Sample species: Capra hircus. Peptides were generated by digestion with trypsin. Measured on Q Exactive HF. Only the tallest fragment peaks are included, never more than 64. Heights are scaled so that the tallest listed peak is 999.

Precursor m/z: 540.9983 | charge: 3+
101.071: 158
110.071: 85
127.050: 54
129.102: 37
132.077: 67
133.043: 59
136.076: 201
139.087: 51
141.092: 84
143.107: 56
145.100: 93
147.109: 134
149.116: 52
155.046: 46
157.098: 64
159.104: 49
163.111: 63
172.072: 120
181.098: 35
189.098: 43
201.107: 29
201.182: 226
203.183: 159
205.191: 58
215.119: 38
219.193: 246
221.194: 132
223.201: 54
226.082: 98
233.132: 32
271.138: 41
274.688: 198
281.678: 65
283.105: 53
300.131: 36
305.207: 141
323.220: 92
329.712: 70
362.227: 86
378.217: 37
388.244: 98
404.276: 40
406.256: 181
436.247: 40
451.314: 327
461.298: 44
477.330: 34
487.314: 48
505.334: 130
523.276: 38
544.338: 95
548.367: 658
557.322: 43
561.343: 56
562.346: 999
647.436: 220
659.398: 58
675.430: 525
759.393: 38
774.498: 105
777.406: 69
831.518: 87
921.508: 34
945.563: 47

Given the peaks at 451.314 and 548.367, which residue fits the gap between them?
The distance between the peaks is 97.053, which fits the residue mass of proline (P), 97.053.

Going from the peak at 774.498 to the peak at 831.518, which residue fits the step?
Delta = 57.020; match: glycine (G) (residue mass 57.021).

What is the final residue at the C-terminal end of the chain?
K, that is, lysine.

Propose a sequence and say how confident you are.
  (+304.21)-TVGIVGNQPK(+304.21) (prob. 99%)

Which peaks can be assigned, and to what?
[(101.071, "Q immonium"), (129.102, "int. VG-28"), (157.098, "int. VG"), (172.072, "int. GN"), (271.138, "int. VGN"), (274.688, "y(2)^2"), (406.256, "b(1)"), (451.314, "y(1)"), (477.330, "a(2)"), (487.314, "b(2)-18"), (544.338, "b(3)-18"), (548.367, "y(2)"), (562.346, "b(3)"), (647.436, "a(4)"), (659.398, "y(3)-17"), (675.430, "b(4)"), (774.498, "b(5)"), (831.518, "b(6)"), (945.563, "b(7)")]

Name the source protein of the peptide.
Propionyl-CoA carboxylase beta chain, mitochondrial (PCCB, A0A452FH10), residues 351 to 360 (shared; other genes: 10).

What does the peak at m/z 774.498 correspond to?
Ion: b(5). m/z: 774.498. Corresponds to the first 5 residues (TVGIV), charge 1+.